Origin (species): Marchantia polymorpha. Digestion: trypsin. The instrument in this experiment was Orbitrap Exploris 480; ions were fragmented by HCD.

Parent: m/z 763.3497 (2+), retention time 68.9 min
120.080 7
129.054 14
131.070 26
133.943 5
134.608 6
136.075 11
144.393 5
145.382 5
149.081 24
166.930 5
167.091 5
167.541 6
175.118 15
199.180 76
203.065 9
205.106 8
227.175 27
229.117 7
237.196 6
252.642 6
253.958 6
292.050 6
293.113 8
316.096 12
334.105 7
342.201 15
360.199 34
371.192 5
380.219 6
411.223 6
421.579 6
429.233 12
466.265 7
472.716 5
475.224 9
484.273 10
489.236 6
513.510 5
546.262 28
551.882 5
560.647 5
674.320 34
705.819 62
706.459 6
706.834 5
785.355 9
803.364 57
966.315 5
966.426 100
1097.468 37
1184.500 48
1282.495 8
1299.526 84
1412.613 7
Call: LLDSMYEQADANR
Confidence: very strong, 99%
PTMs: none
Intensity explained: 70%
Bond coverage: 11 of 12
Neutral mass: 1524.685 Da
Specificity: one end was not made by the enzyme
Interpreted peaks:
- immonium Y, 136.075
- y1, 175.118
- a2, 199.180
- DS internal, 203.065
- b2, 227.175
- LD internal, 229.117
- YE internal, 293.113
- DSM-H2O internal, 316.096
- DSM internal, 334.105
- b3, 342.201
- y3, 360.199
- b4-H2O, 411.223
- b4, 429.233
- y4, 475.224
- y5, 546.262
- y6, 674.320
- y7-H2O, 785.355
- y7, 803.364
- y8, 966.426
- y9, 1097.468
- y10, 1184.500
- y11-NH3, 1282.495
- y11, 1299.526
- y12, 1412.613